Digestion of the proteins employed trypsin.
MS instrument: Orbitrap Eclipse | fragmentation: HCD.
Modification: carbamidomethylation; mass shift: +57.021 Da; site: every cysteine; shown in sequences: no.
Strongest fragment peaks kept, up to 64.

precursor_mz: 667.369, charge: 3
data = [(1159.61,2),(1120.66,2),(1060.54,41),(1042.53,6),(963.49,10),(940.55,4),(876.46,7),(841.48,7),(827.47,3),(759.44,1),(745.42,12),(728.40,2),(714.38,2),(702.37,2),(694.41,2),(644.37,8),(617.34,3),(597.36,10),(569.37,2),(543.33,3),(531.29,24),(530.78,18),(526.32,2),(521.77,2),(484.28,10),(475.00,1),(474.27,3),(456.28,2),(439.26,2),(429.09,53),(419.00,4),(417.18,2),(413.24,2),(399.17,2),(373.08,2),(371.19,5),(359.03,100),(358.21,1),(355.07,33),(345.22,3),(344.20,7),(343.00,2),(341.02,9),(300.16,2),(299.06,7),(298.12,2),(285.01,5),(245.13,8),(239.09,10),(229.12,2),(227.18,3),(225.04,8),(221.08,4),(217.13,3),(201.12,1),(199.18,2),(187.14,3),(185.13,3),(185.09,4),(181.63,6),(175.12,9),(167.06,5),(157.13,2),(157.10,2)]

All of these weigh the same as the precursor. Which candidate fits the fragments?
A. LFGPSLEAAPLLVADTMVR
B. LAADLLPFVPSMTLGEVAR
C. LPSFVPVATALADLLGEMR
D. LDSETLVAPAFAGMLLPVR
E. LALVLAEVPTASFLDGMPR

Select B (LAADLLPFVPSMTLGEVAR).

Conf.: 99%
Assigned peaks:
a(2): 157.13
y(1): 175.12
b(2): 185.13
int ADL: 300.16
int PFV: 344.20
y(3): 345.22
int LPF: 358.21
b(4): 371.19
int ADLL: 413.24
int PSMT: 417.18
int DLLP: 439.26
a(5): 456.28
y(4): 474.27
b(5): 484.28
y(10)-H2O++: 521.77
y(10)++: 530.78
y(5): 531.29
a(6): 569.37
b(6): 597.36
y(6): 644.37
b(7): 694.41
y(13)++: 702.37
y(7)-NH3: 728.40
y(7): 745.42
b(8): 841.48
y(8): 876.46
b(9): 940.55
y(9): 963.49
y(10)-H2O: 1042.53
y(10): 1060.54
y(11): 1159.61